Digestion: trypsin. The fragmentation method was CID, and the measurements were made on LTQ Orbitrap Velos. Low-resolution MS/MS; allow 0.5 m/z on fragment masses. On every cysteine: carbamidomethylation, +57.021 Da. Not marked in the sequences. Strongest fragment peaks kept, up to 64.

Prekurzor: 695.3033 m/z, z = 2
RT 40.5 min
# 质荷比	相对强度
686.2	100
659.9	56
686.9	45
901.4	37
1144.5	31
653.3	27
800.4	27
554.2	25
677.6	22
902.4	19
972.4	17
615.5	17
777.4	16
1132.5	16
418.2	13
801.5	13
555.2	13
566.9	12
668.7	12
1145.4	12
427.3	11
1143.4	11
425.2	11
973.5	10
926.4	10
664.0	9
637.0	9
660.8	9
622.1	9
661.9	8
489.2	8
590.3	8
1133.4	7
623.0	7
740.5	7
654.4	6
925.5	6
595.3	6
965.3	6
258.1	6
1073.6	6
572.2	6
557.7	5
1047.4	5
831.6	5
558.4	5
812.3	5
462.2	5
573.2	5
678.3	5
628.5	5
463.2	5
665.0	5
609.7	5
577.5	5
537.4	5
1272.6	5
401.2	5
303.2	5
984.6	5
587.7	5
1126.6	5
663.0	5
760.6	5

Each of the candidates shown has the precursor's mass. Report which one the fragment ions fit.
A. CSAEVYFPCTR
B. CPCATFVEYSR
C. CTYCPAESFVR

B, peptide CPCATFVEYSR. The b and y ion matches total 2 for A, 14 for B and 4 for C.

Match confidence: 99%
Peak labels: 686.2 [prec-H2O 2+] | 901.4 [y7] | 653.3 [y5] | 800.4 [y6] | 554.2 [y4] | 902.4 [y7 isotope] | 972.4 [y8] | 615.5 [y10 2+] | 1132.5 [y9] | 418.2 [b3] | 801.5 [y6 isotope] | 566.9 [y9 2+] | 425.2 [y3] | 973.5 [y8 isotope] | 489.2 [b4] | 590.3 [b5] | 1133.4 [y9 isotope] | 654.4 [y5 isotope] | 965.3 [b8] | 258.1 [b2] | 572.2 [b5-H2O]